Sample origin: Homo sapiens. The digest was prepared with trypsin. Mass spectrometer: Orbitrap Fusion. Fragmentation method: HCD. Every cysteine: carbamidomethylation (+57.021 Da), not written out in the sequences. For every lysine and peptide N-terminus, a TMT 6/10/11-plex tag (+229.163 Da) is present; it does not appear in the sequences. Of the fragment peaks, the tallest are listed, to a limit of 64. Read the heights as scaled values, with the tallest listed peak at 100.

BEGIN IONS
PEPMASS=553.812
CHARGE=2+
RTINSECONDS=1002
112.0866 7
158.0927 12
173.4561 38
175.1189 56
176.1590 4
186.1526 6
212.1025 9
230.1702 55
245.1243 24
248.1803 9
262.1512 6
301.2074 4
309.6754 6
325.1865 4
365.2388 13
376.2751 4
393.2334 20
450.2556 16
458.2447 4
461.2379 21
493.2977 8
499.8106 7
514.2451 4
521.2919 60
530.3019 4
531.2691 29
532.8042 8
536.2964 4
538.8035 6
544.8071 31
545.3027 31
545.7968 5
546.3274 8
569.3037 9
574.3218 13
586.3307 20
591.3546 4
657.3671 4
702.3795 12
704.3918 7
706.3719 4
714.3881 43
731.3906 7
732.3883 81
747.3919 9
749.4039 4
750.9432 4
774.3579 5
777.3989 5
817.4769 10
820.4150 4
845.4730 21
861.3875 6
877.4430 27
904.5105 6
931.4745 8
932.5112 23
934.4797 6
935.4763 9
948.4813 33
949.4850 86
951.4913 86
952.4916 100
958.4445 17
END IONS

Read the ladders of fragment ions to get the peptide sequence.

With a charge of 2+, the precursor at m/z 553.812 amounts to 1105.609 Da as a neutral molecule.

y ions read from the C-terminal end; the starting point is water plus a proton (19.018):
y1 175.1189: +156.1011 = R
y2 262.1512: +87.0323 = S
y? 586.3307: +324.1795 = unidentified residues
y? 657.3671: +71.0364 = A
y? 714.3881: +57.0210 = G
From: last y ion; to: whole peptide (MH+); difference: 392.23 = Y with the terminal +229.16

b ladder as read from the N-terminus, with a proton (1.007) as the base:
b1 393.2334: +392.2261 = Y with the terminal +229.16
b2 450.2556: +57.0222 = G
b3 521.2919: +71.0363 = A
b5 732.3883: +211.0964 = a gap (could be N + P, in either order)
b6 845.4730: +113.0847 = L/I
b7 932.5112: +87.0382 = S
From the final b ion to the whole peptide (MH+ minus water): 156.09 = R

So far the sequence reads YGA<211.0964>LSR, with masses in place of the unread parts. Read L as L or I.

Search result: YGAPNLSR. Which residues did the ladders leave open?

211.0964: PN, 211.096 by calculation
Peptide mass: 1105.608 Da (calculated).

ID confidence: 0.99
Ions assigned: 112.0866 [imm(R-NH3)] | 158.0927 [y1-NH3] | 175.1189 [y1] | 230.1702 [intact tag] | 245.1243 [y2-NH3] | 262.1512 [y2] | 325.1865 [PNL internal] | 365.2388 [a1] | 393.2334 [b1] | 450.2556 [b2] | 493.2977 [a3] | 521.2919 [b3] | 544.8071 [precursor-H2O²⁺] | 545.3027 [precursor-NH3²⁺] | 569.3037 [y5-NH3] | 586.3307 [y5] | 657.3671 [y6] | 704.3918 [a5] | 714.3881 [y7] | 732.3883 [b5] | 817.4769 [a6] | 845.4730 [b6] | 904.5105 [a7] | 932.5112 [b7]